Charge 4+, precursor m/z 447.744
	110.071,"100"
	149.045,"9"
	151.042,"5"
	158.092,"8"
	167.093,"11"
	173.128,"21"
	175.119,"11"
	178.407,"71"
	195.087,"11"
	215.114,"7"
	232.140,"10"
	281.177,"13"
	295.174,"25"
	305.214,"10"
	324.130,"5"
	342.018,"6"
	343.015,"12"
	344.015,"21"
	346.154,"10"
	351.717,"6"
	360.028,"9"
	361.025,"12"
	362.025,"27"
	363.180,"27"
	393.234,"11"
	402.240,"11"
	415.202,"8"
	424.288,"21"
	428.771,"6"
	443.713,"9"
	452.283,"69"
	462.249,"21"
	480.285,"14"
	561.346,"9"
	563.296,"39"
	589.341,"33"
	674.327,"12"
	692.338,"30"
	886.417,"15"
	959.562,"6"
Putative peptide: [TMTpro]-FHITVGHETVMGR
Match probability: 99%
Modified residues: a TMTpro tag on the N-terminus
Calculated mass: 1786.9473 Da
Share of listed intensity explained: 72%
Backbone bonds with an ion: 12 of 12
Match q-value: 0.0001
Source protein: Selenocysteine-specific elongation factor (EEFSEC, P57772)
Protein positions: 335-347
Species: Homo sapiens
Precursor neutral mass: 1786.947 Da
Order not shown by the fragments: none
Fragment annotation: 110.071 (H immonium), 158.092 (y1-NH3), 167.093 (internal GH-CO), 175.119 (y1), 195.087 (internal GH), 215.114 (y2-NH3), 232.140 (y2), 295.174 (b2²⁺), 305.214 (cleaved tag), 324.130 (internal GHE), 346.154 (y3-NH3), 351.717 (b3²⁺), 363.180 (y3), 393.234 (b4-H2O²⁺), 402.240 (b4²⁺), 415.202 (y7²⁺), 424.288 (a1), 443.713 (y8²⁺), 452.283 (b1), 462.249 (y4), 480.285 (b6²⁺), 561.346 (a2), 563.296 (y5), 589.341 (b2), 674.327 (y6-H2O), 692.338 (y6), 886.417 (y8), 959.562 (b6)

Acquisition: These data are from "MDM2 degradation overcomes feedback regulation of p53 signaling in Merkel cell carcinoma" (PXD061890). This one is from Homo sapiens. The peptides come from proteins digested with trypsin. The measurements used Orbitrap Fusion Lumos as the mass spectrometer and HCD for fragmentation.